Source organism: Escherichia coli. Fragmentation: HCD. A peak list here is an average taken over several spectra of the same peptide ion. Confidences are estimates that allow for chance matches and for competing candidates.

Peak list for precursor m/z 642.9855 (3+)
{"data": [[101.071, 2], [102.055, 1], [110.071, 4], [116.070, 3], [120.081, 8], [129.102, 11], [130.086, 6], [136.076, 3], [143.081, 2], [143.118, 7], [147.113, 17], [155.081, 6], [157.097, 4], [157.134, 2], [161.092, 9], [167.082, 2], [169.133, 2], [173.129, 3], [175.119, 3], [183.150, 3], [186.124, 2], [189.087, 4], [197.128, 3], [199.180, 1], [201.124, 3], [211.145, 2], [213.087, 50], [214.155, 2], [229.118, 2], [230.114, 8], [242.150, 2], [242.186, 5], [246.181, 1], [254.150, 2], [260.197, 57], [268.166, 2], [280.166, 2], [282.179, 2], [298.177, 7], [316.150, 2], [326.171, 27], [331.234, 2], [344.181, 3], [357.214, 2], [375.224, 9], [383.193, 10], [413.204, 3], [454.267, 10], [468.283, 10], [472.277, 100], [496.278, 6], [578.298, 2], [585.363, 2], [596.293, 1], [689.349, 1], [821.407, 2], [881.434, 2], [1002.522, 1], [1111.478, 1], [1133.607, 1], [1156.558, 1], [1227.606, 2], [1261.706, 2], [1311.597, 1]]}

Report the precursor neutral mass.
Taking the proton mass 1.00728 off the m/z and then multiplying by 3 gives 1925.935 Da.

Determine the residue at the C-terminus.
Lysine (K)

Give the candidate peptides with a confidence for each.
{"TSPSIDVAFQAVDQDALK with a sodium ion in place of a proton (+21.982 Da) (unlocalised)": "very strong"}

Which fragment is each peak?
  101.07 immonium Q
  120.08 immonium F
  129.10 y1-H2O
  130.09 y1-NH3
  147.11 y1
  161.09 a2
  189.09 b2
  242.19 y2-H2O
  260.20 y2
  280.17 PSI-H2O internal
  298.18 PSI internal
  316.15 SID internal
  331.23 y3
  413.20 PSID internal
  821.41 y15++
  881.43 y8
  1156.56 y10
  1227.61 y11